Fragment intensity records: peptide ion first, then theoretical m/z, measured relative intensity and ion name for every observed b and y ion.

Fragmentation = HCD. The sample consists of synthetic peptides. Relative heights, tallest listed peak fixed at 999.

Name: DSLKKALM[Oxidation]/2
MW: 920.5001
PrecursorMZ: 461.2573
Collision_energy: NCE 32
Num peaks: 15
166.053 999 y1
203.066 240 b2
279.137 180 y2
303.686 40 y5^2+
350.174 30 y3
360.228 210 y6^2+
378.734 70 b7^2+
403.744 380 y7^2+
444.245 50 b4
478.269 330 y4
572.340 70 b5
606.364 619 y5
643.377 200 b6
719.448 200 y6
756.461 190 b7

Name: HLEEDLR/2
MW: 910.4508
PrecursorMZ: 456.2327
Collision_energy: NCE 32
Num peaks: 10
175.119 120 y1
251.150 380 b2
288.203 999 y2
380.193 30 b3
403.230 40 y3
509.235 30 b4
532.273 60 y4
624.262 190 b5
661.315 400 y5
774.399 390 y6

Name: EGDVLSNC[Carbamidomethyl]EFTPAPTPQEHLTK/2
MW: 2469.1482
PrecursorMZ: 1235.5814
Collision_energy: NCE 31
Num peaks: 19
248.160 80 y2
302.098 160 b3
361.245 60 y3
401.167 170 b4
498.303 110 y4
514.251 80 b5
601.283 40 b6
627.346 40 y5
715.326 50 b7
852.457 420 y7
978.960 30 y17^2+
1035.502 30 y18^2+
1050.558 470 y9
1121.595 90 y10
1218.648 999 y11
1319.695 240 y12
1466.764 120 y13
1595.806 60 y14
1956.912 60 y17

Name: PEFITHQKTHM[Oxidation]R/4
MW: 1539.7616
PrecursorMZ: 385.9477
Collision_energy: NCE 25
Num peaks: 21
175.119 304 y1
227.103 521 b2
230.110 130 y3^2+
280.634 217 y4^2+
318.496 304 y7^3+
322.154 217 y2
374.171 521 b3
389.873 87 y9^3+
407.212 87 b10^3+
408.711 217 y6^2+
438.896 739 y10^3+
456.224 130 b11^3+
477.240 739 y7^2+
481.910 348 y11^3+
487.255 348 b4
491.261 87 b8^2+
527.764 999 y8^2+
560.261 130 y4
584.306 478 y9^2+
657.840 130 y10^2+
688.356 130 y5

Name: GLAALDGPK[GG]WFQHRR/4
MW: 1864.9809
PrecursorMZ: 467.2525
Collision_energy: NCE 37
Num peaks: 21
171.113 170 b2
175.119 160 y1
242.150 30 b3
298.672 10 y4^2+
372.207 30 y5^2+
423.564 70 y8^3+
442.571 40 y9^3+
465.246 90 y6^2+
468.279 20 y3
586.315 60 y7^2+
596.338 10 y4
598.320 20 b7
634.842 150 y8^2+
635.833 40 b11^2+
663.352 999 y9^2+
720.866 490 y10^2+
743.406 20 y5
768.391 40 b13^2+
777.408 150 y11^2+
812.926 50 y12^2+
929.485 20 y6

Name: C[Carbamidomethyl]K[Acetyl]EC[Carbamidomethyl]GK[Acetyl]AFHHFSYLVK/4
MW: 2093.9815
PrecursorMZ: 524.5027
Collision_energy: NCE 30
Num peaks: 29
147.113 310 y1
246.181 100 y2
331.143 190 b2
359.265 40 y3
393.210 10 y9^3+
416.889 30 y10^3+
424.175 20 b6^2+
447.248 120 y7^2+
460.186 270 b3
473.591 20 y11^3+
492.598 30 y12^3+
515.777 360 y8^2+
522.329 30 y4
545.942 70 y13^3+
579.582 20 b13^3+
589.311 300 y9^2+
609.361 120 y5
620.217 80 b4
624.830 999 y10^2+
670.287 70 b10^2+
677.238 80 b5
709.883 140 y11^2+
738.393 230 y12^2+
756.429 140 y6
787.337 40 b12^2+
818.409 70 y13^2+
868.869 80 b13^2+
893.488 160 y7
925.411 40 b14^2+

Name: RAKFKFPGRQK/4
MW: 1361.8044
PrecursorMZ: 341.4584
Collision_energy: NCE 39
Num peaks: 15
147.113 60 y1
211.139 30 b5^3+
228.146 410 b2
252.158 50 b4^2+
275.171 30 y2
293.177 430 y5^2+
316.206 100 b5^2+
356.240 490 b3
389.740 40 b6^2+
431.272 40 y3
488.294 519 y4
503.309 180 b4
585.347 999 y5
631.404 140 b5
732.415 170 y6

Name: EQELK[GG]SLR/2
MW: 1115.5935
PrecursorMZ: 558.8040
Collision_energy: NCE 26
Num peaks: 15
175.119 210 y1
258.108 240 b2
288.203 160 y2
309.190 10 y4^2+
365.732 140 y5^2+
375.235 999 y3
387.151 110 b3
430.253 110 y6^2+
494.283 50 y7^2+
500.235 20 b4
617.373 859 y4
730.457 519 y5
742.373 40 b5
859.500 949 y6
942.489 10 b7

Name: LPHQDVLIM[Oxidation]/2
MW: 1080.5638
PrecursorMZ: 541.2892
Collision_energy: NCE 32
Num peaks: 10
166.053 999 y1
279.137 300 y2
345.682 20 b6^2+
348.203 40 b3
392.221 20 y3
476.262 30 b4
591.289 70 b5
690.357 370 b6
803.441 410 b7
916.525 100 b8

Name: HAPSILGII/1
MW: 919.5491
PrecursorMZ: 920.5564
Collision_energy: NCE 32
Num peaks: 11
209.103 999 b2
245.186 30 y2
302.207 20 y3
393.188 140 b4
415.292 40 y4
506.272 280 b5
619.356 320 b6
676.378 230 b7
712.460 370 y7
783.497 40 y8
789.462 260 b8

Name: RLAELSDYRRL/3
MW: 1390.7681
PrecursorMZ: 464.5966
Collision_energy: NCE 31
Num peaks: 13
270.192 10 b2
288.203 10 y2
304.187 999 y4^2+
341.230 40 b3
405.217 40 y6^2+
461.759 70 y7^2+
470.272 200 b4
552.793 20 b9^2+
561.799 80 y9^2+
583.356 50 b5
618.341 50 y10^2+
670.388 10 b6
785.415 440 b7